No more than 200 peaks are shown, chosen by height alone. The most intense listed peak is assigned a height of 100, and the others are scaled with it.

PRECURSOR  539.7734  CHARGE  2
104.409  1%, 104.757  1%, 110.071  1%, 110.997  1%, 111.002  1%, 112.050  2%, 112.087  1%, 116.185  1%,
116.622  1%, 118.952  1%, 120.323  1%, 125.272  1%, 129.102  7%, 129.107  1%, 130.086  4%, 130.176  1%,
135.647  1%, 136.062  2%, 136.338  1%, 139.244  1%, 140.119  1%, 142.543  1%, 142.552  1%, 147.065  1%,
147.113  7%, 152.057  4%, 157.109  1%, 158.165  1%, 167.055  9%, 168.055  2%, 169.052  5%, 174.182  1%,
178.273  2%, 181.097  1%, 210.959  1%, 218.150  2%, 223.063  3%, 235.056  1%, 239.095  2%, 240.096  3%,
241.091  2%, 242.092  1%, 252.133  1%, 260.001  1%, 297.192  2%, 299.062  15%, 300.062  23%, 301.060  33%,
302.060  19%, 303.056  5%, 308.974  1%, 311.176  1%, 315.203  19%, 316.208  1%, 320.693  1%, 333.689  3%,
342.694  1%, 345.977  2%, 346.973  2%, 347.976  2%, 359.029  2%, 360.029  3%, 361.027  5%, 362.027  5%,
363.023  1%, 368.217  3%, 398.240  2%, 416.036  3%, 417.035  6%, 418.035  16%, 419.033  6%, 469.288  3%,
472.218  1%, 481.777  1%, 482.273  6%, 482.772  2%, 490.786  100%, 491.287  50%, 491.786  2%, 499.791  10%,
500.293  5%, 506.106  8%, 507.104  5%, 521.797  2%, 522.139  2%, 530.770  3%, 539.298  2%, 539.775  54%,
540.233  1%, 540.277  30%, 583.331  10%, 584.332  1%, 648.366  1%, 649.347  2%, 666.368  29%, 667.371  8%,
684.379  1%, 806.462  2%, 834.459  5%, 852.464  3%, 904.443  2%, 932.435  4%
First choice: RQLANT[+79.9663]PAK
Assignment confidence: 99%
Modifications: phosphorylation on T6
Formula: C42H76N15O16P
Calculated monoisotopic mass: 1077.5332 Da
Precursor error: -0.9 ppm
Share of listed intensity explained: 57%
Backbone bonds with an ion: 5 of 8
Stretches of unproven order: R1-A4
Interpreted peaks:
147.113: y_1
218.150: y_2
315.203: y_3
469.288: b_4
583.331: b_5
932.435: b_8
129.102: y_1-H2O
130.086: y_1-NH3
297.192: y_3-H2O
240.096: y_4-NH3^2+
666.368: b_6-H3PO4
333.689: b_6-H3PO4^2+
834.459: b_8-H3PO4
904.443: a_8
490.786: prec-H3PO4^2+
530.770: prec-H2O^2+
539.775: prec^2+
112.087: R-NH3 immonium
316.208: y_3 M+1
491.287: prec-H3PO4^2+ M+1
491.786: prec-H3PO4^2+ M+2
540.277: prec^2+ M+1
584.332: b_5 M+1
667.371: b_6-H3PO4 M+1

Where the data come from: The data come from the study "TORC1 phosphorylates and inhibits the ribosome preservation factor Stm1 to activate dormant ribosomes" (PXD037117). The study's record names Saccharomyces cerevisiae and Homo sapiens. Recorded for this sample: extract: phosphopeptides (Fe(III)-IMAC enrichment). Data acquired on Orbitrap Fusion Lumos.